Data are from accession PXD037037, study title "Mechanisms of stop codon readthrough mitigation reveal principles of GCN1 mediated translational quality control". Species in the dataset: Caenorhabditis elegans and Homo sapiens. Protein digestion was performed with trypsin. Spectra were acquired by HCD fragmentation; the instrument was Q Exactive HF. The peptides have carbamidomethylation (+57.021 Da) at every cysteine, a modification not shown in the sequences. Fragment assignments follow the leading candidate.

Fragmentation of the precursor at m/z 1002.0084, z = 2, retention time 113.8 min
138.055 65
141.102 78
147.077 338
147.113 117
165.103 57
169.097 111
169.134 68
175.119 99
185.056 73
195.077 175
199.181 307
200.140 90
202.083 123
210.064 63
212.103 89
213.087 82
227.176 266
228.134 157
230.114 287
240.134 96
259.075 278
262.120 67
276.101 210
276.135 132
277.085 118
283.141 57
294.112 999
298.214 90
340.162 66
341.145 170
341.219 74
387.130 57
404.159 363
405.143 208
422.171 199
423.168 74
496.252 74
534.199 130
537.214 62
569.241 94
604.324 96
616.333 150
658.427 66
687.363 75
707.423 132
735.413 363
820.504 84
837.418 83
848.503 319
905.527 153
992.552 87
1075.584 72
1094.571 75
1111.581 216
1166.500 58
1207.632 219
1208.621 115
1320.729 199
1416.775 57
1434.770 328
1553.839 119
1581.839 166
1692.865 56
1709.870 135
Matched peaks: 147.077: y1; 294.112: y2; 422.171: y3; 569.241: y4; 227.176: b2; 298.214: b3; 735.413: b7; 848.503: b8; 905.527: b9; 992.552: b10; 1207.632: b12; 604.324: b12++; 1320.729: b13; 1434.770: b14; 1581.839: b15; 230.114: y2-CH4SO; 276.101: y2-H2O; 277.085: y2-NH3; 404.159: y3-H2O; 405.143: y3-NH3; 1075.584: b11-H2O; 1416.775: b14-H2O; 1692.865: b16-NH3; 199.181: a2; 707.423: a7; 820.504: a8; 1553.839: a15; 200.140: NL-CO internal; 228.134: NL internal; 262.120: NF internal; 276.135: FQ internal; 423.168: FQM[Oxidation] internal; 537.214: NFQM[Oxidation] internal
Putative peptide: LLATQAHLGSTNLNFQM[Oxidation]Q, 0.99
Molecular formula: C86H139N25O28S
Error: +4.0 ppm
Explained intensity: 67%
Cleavages seen: 12 of 17
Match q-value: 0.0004
Peptide ends: one end was not made by the enzyme